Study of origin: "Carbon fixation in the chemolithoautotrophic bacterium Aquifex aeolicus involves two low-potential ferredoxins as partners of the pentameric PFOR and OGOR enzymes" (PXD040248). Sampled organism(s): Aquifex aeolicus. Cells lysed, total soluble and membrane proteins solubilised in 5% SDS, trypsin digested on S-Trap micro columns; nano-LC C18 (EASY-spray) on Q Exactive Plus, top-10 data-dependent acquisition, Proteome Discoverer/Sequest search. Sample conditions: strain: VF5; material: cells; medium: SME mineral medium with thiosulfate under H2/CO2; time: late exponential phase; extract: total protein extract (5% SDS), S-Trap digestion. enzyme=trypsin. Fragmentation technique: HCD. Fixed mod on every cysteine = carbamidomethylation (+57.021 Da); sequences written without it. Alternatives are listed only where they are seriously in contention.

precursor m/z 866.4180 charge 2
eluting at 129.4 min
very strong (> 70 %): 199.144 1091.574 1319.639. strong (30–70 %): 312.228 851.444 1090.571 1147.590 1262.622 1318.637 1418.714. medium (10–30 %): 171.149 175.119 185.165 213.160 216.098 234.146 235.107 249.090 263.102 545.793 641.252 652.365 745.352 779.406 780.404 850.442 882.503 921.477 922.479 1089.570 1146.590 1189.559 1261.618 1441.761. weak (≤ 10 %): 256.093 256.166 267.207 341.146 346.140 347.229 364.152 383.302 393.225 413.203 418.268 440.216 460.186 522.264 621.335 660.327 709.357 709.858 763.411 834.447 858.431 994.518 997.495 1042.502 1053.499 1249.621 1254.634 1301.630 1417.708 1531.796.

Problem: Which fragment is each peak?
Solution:
234.146	y2 +SK
347.229	y3 +I
418.268	y4 +A
652.365	y6 +SF
994.518	y9 +DQV
1091.574	y10 +P
1254.634	y11 +Y
263.102	b2 +DF
364.152	b3 +T
641.252	b5 +NY
346.140	b3-H2O
460.186	b4-H2O
235.107	a2

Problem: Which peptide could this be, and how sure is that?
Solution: DFTNYPDQVSFAISK (high)